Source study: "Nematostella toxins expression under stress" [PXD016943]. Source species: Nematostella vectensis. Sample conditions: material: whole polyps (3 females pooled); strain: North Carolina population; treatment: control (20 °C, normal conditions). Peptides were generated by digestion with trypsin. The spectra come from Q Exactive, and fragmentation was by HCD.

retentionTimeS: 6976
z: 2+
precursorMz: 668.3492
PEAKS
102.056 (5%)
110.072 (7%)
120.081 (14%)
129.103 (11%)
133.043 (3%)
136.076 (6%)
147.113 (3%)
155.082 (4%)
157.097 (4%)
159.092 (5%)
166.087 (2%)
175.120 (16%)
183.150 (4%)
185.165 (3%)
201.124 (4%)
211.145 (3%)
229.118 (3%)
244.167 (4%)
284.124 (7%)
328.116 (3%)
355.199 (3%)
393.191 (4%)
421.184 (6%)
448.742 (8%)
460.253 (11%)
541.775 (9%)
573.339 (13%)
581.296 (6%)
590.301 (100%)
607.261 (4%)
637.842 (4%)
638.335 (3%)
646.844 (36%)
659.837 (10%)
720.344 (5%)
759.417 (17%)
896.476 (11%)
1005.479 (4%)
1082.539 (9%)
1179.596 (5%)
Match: [Carbamyl]-LPGEHWLGLDR
P(correct): 0.90
Chemical formula: C60H90N18O17
Intensity explained: 74%
Backbone bonds with an ion: 7 of 10
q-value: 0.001
Order taken from the database: G3-E4, G8-D10
Labelled peaks: imm(E) 102.06, imm(H) 110.07, a1 129.10, PG internal 155.08, b1 157.10, imm(W) 159.09, y1 175.12, LD-CO internal 201.12, LD internal 229.12, PGE internal 284.12, PGEH internal 421.18, y7^2+ 448.74, y4 460.25, y9^2+ 541.78, y5 573.34, b10^2+ 581.30, y10^2+ 590.30, PGEHW internal 607.26, p-NH3^2+ 659.84, PGEHWL internal 720.34, y6 759.42, y7 896.48, y9 1082.54, y10 1179.60